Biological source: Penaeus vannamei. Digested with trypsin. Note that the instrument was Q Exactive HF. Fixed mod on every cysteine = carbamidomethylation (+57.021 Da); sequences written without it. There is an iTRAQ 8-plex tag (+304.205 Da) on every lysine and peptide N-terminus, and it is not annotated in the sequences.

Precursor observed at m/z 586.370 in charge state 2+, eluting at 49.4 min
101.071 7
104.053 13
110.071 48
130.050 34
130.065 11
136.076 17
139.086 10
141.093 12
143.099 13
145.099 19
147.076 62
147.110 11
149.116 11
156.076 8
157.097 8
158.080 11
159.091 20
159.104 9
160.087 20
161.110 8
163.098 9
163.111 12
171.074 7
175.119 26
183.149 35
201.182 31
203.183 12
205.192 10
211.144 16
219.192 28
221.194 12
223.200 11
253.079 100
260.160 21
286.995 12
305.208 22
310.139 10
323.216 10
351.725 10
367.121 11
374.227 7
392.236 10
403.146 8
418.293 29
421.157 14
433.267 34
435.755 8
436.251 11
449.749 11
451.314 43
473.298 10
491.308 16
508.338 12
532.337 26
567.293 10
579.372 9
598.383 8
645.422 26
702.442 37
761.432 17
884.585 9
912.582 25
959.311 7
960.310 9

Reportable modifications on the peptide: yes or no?
No reportable modification.

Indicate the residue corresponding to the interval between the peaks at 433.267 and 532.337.
The gap equals 99.070 and corresponds to valine (V), which has a residue mass of 99.068.

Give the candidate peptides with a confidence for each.
QVLGPLLQ, probability 99%

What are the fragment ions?
101.071: imm Q
130.050: y1-NH3
147.076: y1
260.160: y2
433.267: b1
532.337: b2
645.422: b3
702.442: b4
884.585: a6
912.582: b6

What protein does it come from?
Putative rho GTPase-activating protein 44-like isoform X4 (C7M84_003928, A0A3R7PN91), residues 105 to 112.

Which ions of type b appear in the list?
b1, b2, b3, b4 and b6.

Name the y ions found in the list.
y1 and y2.

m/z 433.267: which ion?
The peak at m/z 433.267 is the ion b1, which here means the first residue (Q), charge 1+.